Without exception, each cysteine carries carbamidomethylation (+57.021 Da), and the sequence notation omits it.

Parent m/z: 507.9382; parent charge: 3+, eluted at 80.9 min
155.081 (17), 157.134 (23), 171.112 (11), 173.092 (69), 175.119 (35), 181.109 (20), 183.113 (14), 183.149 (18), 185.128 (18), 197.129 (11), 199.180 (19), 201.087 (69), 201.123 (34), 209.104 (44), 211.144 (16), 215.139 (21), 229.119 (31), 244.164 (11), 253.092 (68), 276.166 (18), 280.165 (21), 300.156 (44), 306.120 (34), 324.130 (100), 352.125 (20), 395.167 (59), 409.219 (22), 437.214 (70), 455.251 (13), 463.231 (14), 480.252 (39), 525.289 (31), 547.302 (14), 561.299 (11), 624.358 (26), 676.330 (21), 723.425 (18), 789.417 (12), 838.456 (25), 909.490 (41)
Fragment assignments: 173.092 = a2; 175.119 = y1; 201.087 = b2; 300.156 = b3; 455.251 = y8 2+; 525.289 = y4; 624.358 = y5; 723.425 = y6; 838.456 = y7; 909.490 = y8
Putative IDs:
1. AEVEALADVVHNVR (99%)
Calculated monoisotopic mass: 1520.7947 Da
Precursor error: -1.3 ppm
Backbone bonds with an ion: 8 of 13
Protein: Flavin prenyltransferase UbiX (ubiX, Q1LIE9)
Residues the ladder does not order: A1-E2, E4-L6, H11-V13

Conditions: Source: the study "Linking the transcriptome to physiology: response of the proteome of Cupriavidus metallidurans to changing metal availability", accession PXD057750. Sample from Cupriavidus metallidurans CH34. Sample details: medium: Tris-buffered mineral salt medium with sodium gluconate. The digesting enzyme was trypsin. MS2 spectra: HCD, acquired on Orbitrap Exploris 480.